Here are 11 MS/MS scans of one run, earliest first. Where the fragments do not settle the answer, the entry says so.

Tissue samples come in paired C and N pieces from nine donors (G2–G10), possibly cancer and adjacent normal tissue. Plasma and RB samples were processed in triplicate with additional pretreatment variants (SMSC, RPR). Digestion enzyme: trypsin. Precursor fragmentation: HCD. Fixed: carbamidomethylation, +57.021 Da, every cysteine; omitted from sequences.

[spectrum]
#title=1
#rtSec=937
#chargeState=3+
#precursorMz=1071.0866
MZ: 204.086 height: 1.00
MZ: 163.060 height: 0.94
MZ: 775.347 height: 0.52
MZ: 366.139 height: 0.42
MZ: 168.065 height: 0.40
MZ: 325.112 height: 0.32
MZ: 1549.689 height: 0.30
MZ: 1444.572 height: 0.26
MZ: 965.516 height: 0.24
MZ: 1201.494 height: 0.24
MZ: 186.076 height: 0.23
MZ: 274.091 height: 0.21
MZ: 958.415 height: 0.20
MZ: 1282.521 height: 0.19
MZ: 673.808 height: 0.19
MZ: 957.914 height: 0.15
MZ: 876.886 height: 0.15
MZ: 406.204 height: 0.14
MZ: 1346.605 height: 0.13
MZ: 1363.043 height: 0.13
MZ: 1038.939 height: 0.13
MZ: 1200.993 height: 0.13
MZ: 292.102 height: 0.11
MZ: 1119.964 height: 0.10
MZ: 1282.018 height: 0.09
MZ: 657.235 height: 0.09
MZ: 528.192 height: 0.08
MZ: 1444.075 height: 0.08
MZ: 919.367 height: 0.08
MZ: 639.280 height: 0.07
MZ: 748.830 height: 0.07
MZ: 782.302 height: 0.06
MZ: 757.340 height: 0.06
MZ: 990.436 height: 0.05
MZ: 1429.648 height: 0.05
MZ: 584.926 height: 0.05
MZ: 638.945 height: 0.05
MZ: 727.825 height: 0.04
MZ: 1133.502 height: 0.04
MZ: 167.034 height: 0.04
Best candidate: NVTLHCTDGSSR carrying about 1865 Da of N-glycan of unsettled composition (prob. 90%)
Identified fragments: 168.065 [HexNAc-2H2O oxonium], 186.076 [HexNAc-H2O oxonium], 204.086 [HexNAc oxonium], 366.139 [HexHexNAc oxonium], 406.204 [y4], 528.192 [Hex2HexNAc oxonium], 584.926 [Y2^3], 638.945 [Y3^3], 639.280 [Y3^3 isotope], 673.808 [Y0^2], 775.347 [Y1^2], 782.302 [y7], 876.886 [Y2^2], 919.367 [y8], 957.914 [Y3^2], 958.415 [Y3^2 isotope], 1038.939 [Y4^2], 1119.964 [Y5^2], 1133.502 [y10], 1346.605 [Y0], 1549.689 [Y1]

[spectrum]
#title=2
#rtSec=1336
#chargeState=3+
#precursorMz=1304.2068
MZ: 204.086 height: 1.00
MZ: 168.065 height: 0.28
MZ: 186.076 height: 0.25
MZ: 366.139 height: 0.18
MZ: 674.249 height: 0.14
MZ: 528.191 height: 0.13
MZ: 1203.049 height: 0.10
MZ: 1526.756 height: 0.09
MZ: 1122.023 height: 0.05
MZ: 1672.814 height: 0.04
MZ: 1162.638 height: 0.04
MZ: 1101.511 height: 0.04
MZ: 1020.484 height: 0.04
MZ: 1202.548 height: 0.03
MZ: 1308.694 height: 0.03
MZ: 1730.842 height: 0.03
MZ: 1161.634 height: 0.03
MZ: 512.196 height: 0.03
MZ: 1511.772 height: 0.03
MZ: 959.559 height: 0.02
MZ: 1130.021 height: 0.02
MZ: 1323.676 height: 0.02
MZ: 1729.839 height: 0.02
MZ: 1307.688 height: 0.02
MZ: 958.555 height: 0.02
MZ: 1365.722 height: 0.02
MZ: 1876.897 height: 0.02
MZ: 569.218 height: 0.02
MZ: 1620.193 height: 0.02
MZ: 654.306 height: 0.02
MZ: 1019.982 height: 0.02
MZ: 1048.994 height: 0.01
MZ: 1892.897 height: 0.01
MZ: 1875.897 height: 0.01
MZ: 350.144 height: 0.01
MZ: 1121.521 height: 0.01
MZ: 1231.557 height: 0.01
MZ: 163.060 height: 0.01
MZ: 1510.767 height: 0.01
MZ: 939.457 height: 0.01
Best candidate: no peptide assigned

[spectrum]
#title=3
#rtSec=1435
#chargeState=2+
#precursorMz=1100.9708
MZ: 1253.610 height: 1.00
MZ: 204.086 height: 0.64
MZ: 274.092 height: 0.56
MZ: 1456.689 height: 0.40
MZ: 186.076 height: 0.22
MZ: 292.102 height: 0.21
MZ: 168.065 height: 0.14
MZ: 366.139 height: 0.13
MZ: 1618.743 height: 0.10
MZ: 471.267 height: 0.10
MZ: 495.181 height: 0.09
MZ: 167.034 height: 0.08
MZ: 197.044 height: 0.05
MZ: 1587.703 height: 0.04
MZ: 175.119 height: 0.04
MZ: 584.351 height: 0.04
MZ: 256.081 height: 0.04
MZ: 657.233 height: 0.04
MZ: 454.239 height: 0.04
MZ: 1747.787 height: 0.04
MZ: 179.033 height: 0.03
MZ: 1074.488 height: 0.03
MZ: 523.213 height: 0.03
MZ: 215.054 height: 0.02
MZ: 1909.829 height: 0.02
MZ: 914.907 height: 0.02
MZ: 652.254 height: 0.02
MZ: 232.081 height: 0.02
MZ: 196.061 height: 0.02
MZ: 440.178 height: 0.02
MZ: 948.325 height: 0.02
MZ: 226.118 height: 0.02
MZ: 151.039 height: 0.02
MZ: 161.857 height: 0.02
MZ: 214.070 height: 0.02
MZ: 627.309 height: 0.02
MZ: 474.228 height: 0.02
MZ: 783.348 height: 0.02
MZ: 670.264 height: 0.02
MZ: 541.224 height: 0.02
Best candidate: no peptide assigned

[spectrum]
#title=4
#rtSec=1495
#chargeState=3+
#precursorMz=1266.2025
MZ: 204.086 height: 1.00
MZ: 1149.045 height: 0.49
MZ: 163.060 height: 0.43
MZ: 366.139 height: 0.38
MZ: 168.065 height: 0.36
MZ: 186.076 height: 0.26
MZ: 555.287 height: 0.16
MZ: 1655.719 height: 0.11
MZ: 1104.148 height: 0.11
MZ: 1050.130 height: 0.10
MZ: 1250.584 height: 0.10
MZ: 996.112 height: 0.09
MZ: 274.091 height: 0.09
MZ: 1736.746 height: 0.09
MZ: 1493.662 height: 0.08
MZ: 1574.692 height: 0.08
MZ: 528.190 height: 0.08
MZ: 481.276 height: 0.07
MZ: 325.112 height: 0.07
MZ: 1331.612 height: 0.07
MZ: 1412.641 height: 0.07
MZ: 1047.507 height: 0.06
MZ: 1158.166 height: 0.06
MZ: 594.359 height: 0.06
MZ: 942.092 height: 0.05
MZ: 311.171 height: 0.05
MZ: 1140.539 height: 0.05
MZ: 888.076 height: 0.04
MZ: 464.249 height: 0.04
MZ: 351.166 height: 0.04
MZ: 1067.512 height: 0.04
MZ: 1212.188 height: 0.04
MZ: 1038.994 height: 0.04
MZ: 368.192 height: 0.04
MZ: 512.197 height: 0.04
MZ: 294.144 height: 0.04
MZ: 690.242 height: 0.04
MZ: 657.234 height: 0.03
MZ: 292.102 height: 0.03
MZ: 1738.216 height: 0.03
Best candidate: NPVGLIGAENATGETDPSHSK with an N-glycan of about 1703 Da, composition not settled (prob. 90%)
Identified fragments: 168.065 [HexNAc-2H2O oxonium], 186.076 [HexNAc-H2O oxonium], 204.086 [HexNAc oxonium], 294.144 [b3-NH3], 311.171 [b3], 351.166 [b4-NH3], 366.139 [HexHexNAc oxonium], 368.192 [b4], 464.249 [b5-NH3], 481.276 [b5], 528.190 [Hex2HexNAc oxonium], 555.287 [y5], 594.359 [b6], 888.076 [Y3^3], 942.092 [Y4^3], 996.112 [Y5^3], 1047.507 [Y0^2], 1149.045 [Y1^2], 1250.584 [Y2^2], 1331.612 [Y3^2], 1412.641 [Y4^2], 1493.662 [Y5^2]

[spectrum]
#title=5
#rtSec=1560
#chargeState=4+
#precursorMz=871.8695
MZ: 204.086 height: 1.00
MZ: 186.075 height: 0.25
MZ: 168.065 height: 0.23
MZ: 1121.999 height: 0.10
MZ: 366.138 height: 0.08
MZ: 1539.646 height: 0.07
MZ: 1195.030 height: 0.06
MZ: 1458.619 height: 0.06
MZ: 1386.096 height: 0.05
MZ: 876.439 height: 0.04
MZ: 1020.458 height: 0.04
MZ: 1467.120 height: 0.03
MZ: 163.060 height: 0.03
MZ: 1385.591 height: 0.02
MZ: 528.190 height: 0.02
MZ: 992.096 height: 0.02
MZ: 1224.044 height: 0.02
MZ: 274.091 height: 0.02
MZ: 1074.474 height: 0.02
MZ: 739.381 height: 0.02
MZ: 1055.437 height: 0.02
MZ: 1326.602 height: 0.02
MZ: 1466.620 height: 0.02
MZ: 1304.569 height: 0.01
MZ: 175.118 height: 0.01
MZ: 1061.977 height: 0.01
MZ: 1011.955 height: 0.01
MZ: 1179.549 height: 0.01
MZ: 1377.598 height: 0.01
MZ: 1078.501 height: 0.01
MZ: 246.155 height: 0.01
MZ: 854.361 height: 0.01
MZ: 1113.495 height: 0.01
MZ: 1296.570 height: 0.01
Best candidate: N[+1444.5339]STFTYFTSDHGGHLEAR (prob. 90%)
Intensity explained: 87%
Identified fragments: 168.065 [HexNAc-2H2O oxonium], 175.118 [y1], 186.075 [HexNAc-H2O oxonium], 204.086 [HexNAc oxonium], 246.155 [y2], 366.138 [HexHexNAc oxonium], 528.190 [Hex2HexNAc oxonium], 739.381 [y7], 876.439 [y8], 1020.458 [Y0^2], 1078.501 [y10], 1121.999 [Y1^2], 1179.549 [y11], 1195.030 [Y1+Fuc^2], 1296.570 [Y2+Fuc^2], 1304.569 [Y3^2], 1326.602 [y12], 1385.591 [Y4^2], 1386.096 [Y4^2 isotope], 1466.620 [Y5^2], 1467.120 [Y5^2 isotope]

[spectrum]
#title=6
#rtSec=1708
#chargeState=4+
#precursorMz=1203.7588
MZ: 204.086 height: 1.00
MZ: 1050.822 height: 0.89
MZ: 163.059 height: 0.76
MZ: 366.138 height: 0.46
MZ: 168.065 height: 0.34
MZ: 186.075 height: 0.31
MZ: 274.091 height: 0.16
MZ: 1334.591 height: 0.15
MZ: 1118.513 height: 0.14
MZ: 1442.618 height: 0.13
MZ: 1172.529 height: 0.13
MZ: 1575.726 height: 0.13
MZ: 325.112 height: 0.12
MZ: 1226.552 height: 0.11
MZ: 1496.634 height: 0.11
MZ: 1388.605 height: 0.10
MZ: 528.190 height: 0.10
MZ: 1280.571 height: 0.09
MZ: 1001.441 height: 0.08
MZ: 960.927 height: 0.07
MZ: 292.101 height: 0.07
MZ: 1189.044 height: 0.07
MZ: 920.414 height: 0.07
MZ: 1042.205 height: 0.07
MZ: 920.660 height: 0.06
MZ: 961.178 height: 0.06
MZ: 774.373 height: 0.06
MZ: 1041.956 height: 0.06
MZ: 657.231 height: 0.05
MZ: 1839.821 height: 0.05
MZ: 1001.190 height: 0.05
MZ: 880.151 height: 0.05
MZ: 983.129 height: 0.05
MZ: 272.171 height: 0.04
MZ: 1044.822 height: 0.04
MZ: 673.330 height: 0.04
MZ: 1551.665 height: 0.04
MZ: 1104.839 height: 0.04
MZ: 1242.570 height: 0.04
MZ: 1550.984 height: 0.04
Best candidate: no reliable match

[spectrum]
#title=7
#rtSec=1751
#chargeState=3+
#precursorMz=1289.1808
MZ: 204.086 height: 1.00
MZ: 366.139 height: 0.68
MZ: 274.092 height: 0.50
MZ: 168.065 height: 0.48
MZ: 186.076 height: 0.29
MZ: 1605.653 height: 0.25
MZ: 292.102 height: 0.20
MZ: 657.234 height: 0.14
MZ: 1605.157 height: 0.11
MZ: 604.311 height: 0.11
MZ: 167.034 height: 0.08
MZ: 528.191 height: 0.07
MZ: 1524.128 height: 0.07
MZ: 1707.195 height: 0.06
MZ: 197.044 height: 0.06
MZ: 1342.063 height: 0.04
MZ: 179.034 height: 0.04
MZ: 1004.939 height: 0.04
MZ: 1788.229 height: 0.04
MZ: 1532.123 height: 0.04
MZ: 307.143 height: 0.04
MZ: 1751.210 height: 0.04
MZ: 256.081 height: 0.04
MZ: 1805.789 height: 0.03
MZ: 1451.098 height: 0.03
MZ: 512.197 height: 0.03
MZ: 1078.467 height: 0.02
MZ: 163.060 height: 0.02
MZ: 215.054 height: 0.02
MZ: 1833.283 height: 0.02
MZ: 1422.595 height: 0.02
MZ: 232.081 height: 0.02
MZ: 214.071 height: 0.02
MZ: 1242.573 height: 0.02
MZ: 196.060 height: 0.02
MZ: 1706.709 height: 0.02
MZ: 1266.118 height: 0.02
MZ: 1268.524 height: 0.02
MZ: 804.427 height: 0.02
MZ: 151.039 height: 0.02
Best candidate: WNDSPCNQSLPSICK plus an N-glycan of composition HexNAc4Hex5Fuc1NeuAc1 (+2059.735 Da), site not determined (prob. 90%)
Identified fragments: 168.065 [HexNAc-2H2O oxonium], 186.076 [HexNAc-H2O oxonium], 204.086 [HexNAc oxonium], 274.092 [NeuAc-H2O oxonium], 292.102 [NeuAc oxonium], 307.143 [y2], 366.139 [HexHexNAc oxonium], 512.197 [HexHexNAcFuc oxonium], 528.191 [Hex2HexNAc oxonium], 604.311 [y5], 657.234 [HexHexNAcNeuAc oxonium], 804.427 [y7], 1004.939 [Y1^2], 1268.524 [Y4^2], 1805.789 [Y0]

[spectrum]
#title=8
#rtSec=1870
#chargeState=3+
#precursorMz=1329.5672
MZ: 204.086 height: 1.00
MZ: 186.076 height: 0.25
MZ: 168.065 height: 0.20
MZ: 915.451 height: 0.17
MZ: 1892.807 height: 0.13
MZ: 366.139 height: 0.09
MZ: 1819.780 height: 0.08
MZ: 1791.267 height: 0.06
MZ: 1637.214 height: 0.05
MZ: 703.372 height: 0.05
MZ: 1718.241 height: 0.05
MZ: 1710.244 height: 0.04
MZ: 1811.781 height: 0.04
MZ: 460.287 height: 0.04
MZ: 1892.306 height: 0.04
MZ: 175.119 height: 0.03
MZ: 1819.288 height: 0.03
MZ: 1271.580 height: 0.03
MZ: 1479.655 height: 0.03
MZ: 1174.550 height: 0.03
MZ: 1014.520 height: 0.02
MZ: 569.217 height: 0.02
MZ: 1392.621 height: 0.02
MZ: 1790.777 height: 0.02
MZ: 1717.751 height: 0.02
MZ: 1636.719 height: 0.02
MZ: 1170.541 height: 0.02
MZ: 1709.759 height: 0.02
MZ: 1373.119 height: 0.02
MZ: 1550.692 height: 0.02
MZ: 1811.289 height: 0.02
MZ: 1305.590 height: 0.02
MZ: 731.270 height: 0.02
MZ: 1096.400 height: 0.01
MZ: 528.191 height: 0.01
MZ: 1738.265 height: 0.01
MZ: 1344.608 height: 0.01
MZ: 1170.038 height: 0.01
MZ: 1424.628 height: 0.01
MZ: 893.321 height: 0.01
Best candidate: GLTFQQN[+1647.6132]ASSMCVPDQDTAIR (prob. 90%)
Intensity explained: 76%
Identified fragments: 168.065 [HexNAc-2H2O oxonium], 175.119 [y1], 186.076 [HexNAc-H2O oxonium], 204.086 [HexNAc oxonium], 366.139 [HexHexNAc oxonium], 460.287 [y4], 528.191 [Hex2HexNAc oxonium], 703.372 [y6], 915.451 [y8], 1014.520 [y9], 1170.038 [Y0^2], 1170.541 [Y0^2 isotope], 1174.550 [y10], 1271.580 [Y1^2], 1305.590 [y11], 1344.608 [Y1+Fuc^2], 1373.119 [Y2^2], 1392.621 [y12], 1424.628 [b13], 1479.655 [y13], 1550.692 [y14], 1636.719 [b15]

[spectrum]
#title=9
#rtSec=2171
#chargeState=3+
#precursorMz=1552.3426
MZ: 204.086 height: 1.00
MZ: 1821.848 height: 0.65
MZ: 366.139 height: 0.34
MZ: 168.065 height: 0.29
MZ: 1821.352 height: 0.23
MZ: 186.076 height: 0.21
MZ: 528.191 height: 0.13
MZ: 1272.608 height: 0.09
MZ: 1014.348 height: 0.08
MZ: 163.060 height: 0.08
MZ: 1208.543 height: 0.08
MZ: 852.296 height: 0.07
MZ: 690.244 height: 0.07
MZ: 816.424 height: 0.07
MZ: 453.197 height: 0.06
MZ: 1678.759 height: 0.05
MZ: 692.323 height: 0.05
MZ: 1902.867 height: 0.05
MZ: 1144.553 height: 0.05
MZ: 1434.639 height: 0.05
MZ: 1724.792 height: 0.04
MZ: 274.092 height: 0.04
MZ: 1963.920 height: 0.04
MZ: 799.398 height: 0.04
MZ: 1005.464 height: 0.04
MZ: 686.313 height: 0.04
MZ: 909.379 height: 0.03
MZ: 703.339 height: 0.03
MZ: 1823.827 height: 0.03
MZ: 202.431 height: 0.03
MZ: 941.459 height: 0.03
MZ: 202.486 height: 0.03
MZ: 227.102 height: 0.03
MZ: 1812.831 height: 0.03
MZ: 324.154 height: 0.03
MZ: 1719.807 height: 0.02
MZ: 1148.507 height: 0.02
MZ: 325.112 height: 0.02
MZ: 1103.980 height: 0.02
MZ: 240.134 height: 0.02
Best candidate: FLDNGGVLPTEEPPEEPAAPFPEPPANSTM[+15.9949]GSK plus an N-glycan near 1216 Da; its composition is open (prob. 90%)
Identified fragments: 168.065 [HexNAc-2H2O oxonium], 186.076 [HexNAc-H2O oxonium], 204.086 [HexNAc oxonium], 227.102 [internal EP], 240.134 [internal PAA], 324.154 [internal EPP], 366.139 [HexHexNAc oxonium], 453.197 [internal EEPP], 528.191 [Hex2HexNAc oxonium], 686.313 [b7-NH3], 703.339 [b7], 799.398 [b8-NH3], 816.424 [b8], 941.459 [y10-CH4SO], 1005.464 [y10], 1272.608 [b12], 1719.807 [Y0^2], 1724.792 [b16], 1821.352 [Y1^2], 1821.848 [b17], 1963.920 [b19]

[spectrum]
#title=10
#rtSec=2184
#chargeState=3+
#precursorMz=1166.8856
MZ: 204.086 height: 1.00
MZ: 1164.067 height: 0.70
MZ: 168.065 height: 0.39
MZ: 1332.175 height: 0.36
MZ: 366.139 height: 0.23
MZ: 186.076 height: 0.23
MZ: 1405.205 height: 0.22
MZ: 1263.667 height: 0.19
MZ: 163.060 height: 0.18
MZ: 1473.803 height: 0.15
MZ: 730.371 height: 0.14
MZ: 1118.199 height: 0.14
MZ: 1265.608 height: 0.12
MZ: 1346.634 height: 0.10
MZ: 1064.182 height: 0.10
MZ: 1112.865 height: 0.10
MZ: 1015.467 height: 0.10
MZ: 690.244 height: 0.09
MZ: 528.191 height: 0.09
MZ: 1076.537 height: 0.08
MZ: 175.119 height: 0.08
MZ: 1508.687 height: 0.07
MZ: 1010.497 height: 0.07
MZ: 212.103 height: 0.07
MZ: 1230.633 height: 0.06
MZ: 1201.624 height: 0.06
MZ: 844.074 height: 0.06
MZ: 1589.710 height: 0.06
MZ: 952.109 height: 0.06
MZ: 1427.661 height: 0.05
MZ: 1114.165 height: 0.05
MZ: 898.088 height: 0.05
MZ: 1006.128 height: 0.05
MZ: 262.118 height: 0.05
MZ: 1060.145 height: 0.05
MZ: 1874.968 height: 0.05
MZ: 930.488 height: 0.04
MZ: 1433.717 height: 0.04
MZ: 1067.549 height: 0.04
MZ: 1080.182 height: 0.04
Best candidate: FNPN[+1038.3751]ISWQPIPVHTVPITEDR (prob. 90%)
Intensity explained: 63%
Identified fragments: 168.065 [HexNAc-2H2O oxonium], 175.119 [y1], 186.076 [HexNAc-H2O oxonium], 204.086 [HexNAc oxonium], 212.103 [internal NP], 262.118 [b2], 366.139 [HexHexNAc oxonium], 528.191 [Hex2HexNAc oxonium], 730.371 [y6], 930.488 [y8], 1064.182 [Y4^3], 1067.549 [y9], 1118.199 [Y5^3], 1230.633 [Y0^2], 1263.667 [y11], 1332.175 [Y1^2], 1405.205 [Y1+Fuc^2], 1433.717 [Y2^2], 1473.803 [y13], 1874.968 [y16]

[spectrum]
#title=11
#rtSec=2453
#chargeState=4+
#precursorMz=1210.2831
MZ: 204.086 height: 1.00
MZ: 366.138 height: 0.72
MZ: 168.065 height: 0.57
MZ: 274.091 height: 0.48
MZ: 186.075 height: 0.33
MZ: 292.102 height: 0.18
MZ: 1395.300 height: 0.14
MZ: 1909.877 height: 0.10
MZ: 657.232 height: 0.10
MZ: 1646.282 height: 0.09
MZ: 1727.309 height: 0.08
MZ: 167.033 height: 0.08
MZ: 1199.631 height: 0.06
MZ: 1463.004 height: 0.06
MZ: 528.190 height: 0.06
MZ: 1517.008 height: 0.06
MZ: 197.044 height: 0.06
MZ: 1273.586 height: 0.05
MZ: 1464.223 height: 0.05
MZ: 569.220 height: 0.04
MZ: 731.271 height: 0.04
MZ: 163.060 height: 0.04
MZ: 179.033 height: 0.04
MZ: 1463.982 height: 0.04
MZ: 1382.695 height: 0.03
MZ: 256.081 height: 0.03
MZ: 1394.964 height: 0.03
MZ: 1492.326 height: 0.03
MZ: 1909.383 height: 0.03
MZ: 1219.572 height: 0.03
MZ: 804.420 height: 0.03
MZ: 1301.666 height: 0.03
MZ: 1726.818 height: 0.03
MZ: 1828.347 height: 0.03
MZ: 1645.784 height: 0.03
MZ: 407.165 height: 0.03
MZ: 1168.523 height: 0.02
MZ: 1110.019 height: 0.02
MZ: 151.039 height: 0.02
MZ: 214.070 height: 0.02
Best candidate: no peptide assigned